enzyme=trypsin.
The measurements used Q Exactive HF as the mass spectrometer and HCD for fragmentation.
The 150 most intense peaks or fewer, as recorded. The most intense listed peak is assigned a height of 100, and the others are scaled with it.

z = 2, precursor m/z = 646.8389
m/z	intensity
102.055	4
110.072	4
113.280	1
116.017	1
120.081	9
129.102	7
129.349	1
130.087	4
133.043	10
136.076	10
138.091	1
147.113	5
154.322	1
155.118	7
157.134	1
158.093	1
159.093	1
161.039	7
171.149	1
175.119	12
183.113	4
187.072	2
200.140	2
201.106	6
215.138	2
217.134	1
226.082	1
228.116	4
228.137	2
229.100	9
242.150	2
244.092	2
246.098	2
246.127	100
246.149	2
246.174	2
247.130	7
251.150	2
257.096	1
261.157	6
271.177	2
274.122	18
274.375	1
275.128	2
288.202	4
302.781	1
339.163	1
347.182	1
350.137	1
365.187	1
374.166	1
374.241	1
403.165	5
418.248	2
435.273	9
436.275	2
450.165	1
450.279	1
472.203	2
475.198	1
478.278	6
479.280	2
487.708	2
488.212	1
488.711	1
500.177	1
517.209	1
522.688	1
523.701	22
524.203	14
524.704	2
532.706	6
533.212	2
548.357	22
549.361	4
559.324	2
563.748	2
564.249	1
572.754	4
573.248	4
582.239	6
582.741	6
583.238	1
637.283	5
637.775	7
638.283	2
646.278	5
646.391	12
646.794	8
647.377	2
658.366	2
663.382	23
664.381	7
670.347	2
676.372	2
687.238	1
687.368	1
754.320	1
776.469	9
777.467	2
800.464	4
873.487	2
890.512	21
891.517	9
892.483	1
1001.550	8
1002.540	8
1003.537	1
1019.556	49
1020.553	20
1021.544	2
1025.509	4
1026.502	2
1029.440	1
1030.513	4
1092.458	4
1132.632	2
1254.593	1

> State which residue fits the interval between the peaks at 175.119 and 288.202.
Here the gap is 113.083, a match for leucine or isoleucine (L/I) with its residue mass of 113.084.

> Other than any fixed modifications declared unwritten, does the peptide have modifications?
Yes. Modification entry: carbamidomethylation on C1.

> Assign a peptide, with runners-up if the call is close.
C[Carbamidomethyl]IENIDIFLR
Confidence: 99%
Alternative assignments: n/a

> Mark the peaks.
y1: 175.119
y2: 288.202
y3: 435.273
y4: 548.357
y5: 663.382
y6: 776.469
y7: 890.512
y8: 1019.556
y9: 1132.632
b2: 274.122
b3: 403.165
b4: 517.209
y1-NH3: 158.093
y2-NH3: 271.177
y3-NH3: 418.248
y7-NH3: 873.487
y8-H2O: 1001.550
b4-NH3: 500.177
a1: 133.043
a2: 246.127
internal NI-CO: 200.140
internal EN-H2O: 226.082
internal NI: 228.137
internal EN: 244.092
internal ENID: 472.203
imm(E): 102.055
imm(F): 120.081
a2+i: 247.130
b2+i: 275.128
y3+i: 436.275
y4+i: 549.361
y5+i: 664.381
y6+i: 777.467
y7+i: 891.517
y8+i: 1020.553
Probable second peptide in the scan: HINLPTYGEIIQNAINK (3+), giving y1 147.113, b2 251.150, y2 261.157, y3 374.241, b4 478.278, y5 559.324, y7 800.464, b9 1025.509